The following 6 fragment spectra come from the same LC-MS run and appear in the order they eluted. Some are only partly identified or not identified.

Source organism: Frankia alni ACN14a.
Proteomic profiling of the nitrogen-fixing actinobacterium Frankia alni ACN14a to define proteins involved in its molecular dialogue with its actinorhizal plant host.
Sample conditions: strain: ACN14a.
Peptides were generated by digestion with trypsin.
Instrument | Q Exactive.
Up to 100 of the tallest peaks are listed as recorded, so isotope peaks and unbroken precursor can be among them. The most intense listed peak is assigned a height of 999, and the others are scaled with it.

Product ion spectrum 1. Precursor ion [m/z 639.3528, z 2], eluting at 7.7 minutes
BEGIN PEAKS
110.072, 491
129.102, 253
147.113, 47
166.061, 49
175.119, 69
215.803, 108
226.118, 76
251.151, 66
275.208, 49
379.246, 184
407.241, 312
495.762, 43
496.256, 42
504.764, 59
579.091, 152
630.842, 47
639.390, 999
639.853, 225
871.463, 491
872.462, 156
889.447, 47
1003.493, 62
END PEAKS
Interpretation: unassigned

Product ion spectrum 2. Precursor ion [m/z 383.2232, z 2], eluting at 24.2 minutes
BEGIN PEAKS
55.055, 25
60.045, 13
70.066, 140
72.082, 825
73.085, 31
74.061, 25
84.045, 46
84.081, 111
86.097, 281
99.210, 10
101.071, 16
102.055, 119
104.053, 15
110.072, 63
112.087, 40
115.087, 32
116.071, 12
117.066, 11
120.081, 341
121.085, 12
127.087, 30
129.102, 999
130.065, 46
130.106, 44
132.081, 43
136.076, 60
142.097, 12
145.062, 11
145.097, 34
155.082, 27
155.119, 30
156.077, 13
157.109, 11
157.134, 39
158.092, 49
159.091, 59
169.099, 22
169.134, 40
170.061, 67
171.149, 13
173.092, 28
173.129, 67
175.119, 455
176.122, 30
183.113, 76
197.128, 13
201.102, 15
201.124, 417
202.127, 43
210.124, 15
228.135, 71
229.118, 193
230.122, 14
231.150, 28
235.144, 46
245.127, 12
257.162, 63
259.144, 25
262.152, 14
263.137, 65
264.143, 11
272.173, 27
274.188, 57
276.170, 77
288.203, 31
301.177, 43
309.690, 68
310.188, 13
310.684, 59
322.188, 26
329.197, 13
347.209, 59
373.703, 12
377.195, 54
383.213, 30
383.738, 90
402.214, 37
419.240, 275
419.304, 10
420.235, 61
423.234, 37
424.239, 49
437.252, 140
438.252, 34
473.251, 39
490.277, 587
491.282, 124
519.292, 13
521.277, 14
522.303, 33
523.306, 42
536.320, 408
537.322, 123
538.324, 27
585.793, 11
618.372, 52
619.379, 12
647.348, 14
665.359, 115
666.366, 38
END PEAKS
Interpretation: not identified

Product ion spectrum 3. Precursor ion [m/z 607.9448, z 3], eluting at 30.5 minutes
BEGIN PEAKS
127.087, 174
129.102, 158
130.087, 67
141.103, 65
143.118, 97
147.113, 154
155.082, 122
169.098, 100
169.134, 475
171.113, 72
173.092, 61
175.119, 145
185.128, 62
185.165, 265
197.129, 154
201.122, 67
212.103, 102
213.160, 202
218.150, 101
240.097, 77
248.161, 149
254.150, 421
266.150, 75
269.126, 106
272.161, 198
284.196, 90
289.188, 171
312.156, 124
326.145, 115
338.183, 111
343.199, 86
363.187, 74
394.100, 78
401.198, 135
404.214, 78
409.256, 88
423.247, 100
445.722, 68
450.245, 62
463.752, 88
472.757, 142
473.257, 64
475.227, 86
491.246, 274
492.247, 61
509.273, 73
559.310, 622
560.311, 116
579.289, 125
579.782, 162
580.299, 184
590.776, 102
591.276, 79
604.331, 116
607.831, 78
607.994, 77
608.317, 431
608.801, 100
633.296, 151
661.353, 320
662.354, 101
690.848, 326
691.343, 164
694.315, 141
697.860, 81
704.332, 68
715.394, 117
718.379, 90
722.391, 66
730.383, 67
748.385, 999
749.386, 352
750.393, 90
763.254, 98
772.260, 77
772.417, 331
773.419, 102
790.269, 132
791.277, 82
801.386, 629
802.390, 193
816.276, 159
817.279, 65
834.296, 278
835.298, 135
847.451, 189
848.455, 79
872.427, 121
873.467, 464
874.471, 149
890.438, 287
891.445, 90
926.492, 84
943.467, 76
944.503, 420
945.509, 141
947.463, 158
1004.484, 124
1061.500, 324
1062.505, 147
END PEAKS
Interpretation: unidentified
Some peaks fit a peptide that may have been co-isolated: ASLATGGVPVDTK (2+), giving 147.113 y1, 248.161 y2, 272.161 b3, 343.199 b4, 363.187 y3, 559.310 y5, 715.394 y7, 772.417 y8, 873.467 y9, 944.503 y10

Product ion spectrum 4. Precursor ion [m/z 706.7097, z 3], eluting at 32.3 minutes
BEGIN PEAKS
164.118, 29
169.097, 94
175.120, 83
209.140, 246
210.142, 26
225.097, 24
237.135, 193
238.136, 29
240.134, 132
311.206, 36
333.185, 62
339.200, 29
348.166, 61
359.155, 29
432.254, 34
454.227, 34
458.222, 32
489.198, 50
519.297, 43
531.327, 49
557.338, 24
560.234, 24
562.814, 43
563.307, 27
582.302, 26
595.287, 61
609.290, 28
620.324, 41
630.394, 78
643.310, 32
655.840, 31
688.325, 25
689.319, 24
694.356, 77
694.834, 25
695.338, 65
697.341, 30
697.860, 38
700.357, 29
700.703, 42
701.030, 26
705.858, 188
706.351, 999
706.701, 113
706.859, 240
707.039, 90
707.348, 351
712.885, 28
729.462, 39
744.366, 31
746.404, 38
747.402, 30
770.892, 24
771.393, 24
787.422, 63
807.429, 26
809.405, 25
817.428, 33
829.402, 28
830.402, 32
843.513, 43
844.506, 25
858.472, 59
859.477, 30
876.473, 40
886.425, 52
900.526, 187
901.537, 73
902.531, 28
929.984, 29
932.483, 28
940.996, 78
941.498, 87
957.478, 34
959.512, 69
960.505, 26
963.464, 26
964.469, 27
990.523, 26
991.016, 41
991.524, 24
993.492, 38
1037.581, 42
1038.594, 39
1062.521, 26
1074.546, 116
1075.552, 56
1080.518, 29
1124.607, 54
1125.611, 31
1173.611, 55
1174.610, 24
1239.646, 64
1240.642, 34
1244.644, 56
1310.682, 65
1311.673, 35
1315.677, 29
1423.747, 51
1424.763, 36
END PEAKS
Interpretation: not identified
Some peaks fit a peptide that may have been co-isolated: HVETQVLADSHGNVVVVGTR (3+), giving 175.120 y1, 237.135 b2, 333.185 y3, 432.254 y4, 531.327 y5, 595.287 b5, 630.394 y6, 694.356 b6, 729.462 y7, 900.526 y9, 1037.581 y10, 1239.646 y12, 1310.682 y13

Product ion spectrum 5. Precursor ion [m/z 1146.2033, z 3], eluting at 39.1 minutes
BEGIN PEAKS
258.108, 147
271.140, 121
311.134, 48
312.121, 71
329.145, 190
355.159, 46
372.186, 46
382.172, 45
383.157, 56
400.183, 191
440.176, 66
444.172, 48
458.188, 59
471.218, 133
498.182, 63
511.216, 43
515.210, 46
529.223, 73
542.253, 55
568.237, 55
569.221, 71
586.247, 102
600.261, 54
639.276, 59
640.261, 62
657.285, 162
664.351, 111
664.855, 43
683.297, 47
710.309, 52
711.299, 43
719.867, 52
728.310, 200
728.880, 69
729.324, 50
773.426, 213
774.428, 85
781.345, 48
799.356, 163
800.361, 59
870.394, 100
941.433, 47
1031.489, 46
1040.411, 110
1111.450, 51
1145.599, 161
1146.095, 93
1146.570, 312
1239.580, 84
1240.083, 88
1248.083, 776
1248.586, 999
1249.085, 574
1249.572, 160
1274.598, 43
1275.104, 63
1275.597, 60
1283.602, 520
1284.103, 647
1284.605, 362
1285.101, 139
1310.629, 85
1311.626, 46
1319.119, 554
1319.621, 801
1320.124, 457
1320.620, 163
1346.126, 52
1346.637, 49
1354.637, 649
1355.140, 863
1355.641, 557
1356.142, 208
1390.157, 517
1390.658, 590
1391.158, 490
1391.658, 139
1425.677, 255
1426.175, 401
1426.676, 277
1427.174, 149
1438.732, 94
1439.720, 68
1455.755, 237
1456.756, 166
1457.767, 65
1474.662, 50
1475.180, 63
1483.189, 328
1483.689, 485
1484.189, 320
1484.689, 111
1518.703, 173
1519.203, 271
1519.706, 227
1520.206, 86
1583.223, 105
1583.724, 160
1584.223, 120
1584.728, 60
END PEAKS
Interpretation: unassigned
Some peaks fit a peptide that may have been co-isolated: AAQEADAAAAAPSSYTSSQSDQPASAIDEEALRR (3+), giving 271.140 b3, 400.183 b4, 471.218 b5, 586.247 b6, 657.285 b7, 773.426 y6, 799.356 b9, 870.394 b10, 941.433 b11, 1455.755 y13

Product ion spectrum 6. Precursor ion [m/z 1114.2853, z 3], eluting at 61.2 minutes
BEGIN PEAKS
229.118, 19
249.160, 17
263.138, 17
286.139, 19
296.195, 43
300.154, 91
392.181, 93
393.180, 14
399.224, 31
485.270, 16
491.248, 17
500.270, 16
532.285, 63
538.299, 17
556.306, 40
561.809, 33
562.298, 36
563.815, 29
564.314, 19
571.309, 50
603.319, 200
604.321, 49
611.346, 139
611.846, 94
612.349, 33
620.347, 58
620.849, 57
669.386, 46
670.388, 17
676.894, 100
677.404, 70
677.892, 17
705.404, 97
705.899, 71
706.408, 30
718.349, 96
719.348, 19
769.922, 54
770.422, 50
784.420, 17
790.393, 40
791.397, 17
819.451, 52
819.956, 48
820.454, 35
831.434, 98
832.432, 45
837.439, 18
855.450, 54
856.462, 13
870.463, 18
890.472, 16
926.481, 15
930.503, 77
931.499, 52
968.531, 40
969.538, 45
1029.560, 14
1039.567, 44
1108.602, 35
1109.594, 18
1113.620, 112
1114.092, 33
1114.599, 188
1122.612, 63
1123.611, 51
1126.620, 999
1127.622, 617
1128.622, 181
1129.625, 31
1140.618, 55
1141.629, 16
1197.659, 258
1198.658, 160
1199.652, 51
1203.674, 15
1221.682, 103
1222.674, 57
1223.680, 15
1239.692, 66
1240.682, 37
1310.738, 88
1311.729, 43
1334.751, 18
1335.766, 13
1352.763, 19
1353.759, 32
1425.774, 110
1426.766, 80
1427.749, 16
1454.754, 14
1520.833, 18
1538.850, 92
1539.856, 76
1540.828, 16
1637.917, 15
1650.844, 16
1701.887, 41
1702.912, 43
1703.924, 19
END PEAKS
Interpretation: unknown